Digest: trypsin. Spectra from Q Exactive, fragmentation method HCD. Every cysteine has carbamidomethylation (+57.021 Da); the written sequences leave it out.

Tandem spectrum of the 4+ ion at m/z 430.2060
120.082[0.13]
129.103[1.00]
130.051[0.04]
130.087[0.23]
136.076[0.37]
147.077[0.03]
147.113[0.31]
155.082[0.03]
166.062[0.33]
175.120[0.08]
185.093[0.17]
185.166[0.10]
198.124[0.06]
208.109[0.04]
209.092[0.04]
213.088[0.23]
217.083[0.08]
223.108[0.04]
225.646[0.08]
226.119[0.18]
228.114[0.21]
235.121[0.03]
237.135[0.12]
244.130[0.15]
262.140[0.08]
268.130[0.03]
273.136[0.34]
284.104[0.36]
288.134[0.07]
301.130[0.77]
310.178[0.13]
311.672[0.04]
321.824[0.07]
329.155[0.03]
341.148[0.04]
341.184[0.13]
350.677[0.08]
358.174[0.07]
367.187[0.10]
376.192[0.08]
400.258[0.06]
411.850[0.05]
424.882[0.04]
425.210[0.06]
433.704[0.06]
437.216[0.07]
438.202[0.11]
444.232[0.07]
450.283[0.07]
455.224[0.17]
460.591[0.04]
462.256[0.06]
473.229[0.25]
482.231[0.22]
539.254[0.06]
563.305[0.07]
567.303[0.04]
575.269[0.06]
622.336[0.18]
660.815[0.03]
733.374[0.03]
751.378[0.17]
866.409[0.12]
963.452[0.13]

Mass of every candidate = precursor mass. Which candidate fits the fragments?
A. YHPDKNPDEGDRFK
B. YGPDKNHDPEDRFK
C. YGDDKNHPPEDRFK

YHPDKNPDEGDRFK, option A. Matched b and y fragment ions: 16 for A, 3 for B and 3 for C.

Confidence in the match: confident
Peak identities:
F immonium: 120.08
y1-H2O: 129.10
y1-NH3: 130.09
Y immonium: 136.08
y1: 147.11
int. PD-CO: 185.09
int. PD: 213.09
y3^2: 225.65
int. HP: 235.12
int. DK: 244.13
a2: 273.14
b2: 301.13
y5^2: 311.67
y8^3: 321.82
int. PDK: 341.18
int. DKN: 358.17
y6-H2O^2: 367.19
y6^2: 376.19
y7^2: 433.70
y3: 450.28
int. PDKN: 455.22
y12^3: 473.23
y8^2: 482.23
y9^2: 539.25
y5: 622.34
y11^2: 660.82
y6-H2O: 733.37
y6: 751.38
y7: 866.41
y8: 963.45